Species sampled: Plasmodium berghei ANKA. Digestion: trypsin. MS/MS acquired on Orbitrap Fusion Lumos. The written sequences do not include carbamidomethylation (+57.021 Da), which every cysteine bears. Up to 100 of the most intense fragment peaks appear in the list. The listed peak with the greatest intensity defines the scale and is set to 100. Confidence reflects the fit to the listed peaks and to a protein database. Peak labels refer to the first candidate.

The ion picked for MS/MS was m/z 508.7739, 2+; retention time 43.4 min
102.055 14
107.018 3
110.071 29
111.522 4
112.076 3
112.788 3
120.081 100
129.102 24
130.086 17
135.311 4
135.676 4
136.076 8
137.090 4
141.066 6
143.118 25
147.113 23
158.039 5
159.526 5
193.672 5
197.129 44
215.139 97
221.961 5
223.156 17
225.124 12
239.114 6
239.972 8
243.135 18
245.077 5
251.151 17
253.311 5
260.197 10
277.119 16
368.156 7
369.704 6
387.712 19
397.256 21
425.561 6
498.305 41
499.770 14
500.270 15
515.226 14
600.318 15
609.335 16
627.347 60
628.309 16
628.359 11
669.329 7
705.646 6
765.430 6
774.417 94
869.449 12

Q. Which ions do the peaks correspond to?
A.
- 147.113: y1 +K
- 260.197: y2 +L
- 397.256: y3 +H
- 498.305: y4 +T
- 627.347: y5 +E
- 774.417: y6 +F
- 387.712: y6++
- 243.135: b2 +EL
- 129.102: y1-H2O
- 130.086: y1-NH3
- 609.335: y5-H2O
- 225.124: b2-H2O
- 102.055: a1
- 215.139: a2
- 499.770: precursor-H2O++
- 223.156: internal HL-CO
- 239.114: internal TH
- 251.151: internal HL
- 277.119: internal FE
- 368.156: internal ETH
- 515.226: internal FETH
- 110.071: imm H
- 120.081: imm F
- 500.270: precursor-H2O++ M+1

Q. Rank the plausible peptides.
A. ELFETHLK
Est. probability: 99%

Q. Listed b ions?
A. b2.

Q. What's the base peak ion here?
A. m/z 120.081 is assigned as imm F, that is, the immonium ion of phenylalanine.

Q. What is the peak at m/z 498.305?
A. m/z 498.305 is due to y4, that is, the last 4 residues (THLK), charge 1+.

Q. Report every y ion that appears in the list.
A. y1, y2, y3, y4, y5 and y6.